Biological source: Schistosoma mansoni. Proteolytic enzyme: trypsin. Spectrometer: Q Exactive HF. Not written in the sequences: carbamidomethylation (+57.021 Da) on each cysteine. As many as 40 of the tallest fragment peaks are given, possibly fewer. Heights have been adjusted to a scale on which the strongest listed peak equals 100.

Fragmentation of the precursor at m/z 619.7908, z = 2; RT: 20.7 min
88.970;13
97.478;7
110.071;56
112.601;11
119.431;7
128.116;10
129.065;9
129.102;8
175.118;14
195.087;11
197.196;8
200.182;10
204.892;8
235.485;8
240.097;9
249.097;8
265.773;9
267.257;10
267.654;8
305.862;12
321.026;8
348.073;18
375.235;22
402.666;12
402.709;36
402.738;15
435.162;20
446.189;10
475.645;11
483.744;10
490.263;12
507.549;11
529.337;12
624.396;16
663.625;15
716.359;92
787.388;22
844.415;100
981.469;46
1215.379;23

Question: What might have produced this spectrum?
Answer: QEHGAPEDSIR
Confidence in the match: almost certain

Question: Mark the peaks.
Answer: [(110.071, "immonium H"), (129.065, "internal GA"), (175.118, "y1"), (195.087, "internal HG"), (240.097, "b2-H2O"), (375.235, "y3"), (435.162, "b4-NH3"), (490.263, "y4"), (716.359, "y6"), (787.388, "y7"), (844.415, "y8"), (981.469, "y9")]

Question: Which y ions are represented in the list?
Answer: y1, y3, y4, y6, y7, y8 and y9.

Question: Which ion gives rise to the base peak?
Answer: Identity of m/z 844.415: y8 - the last 8 residues (GAPEDSIR), charge 1+.

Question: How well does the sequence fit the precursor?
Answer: Expected m/z 619.7916; deviation -1.4 ppm.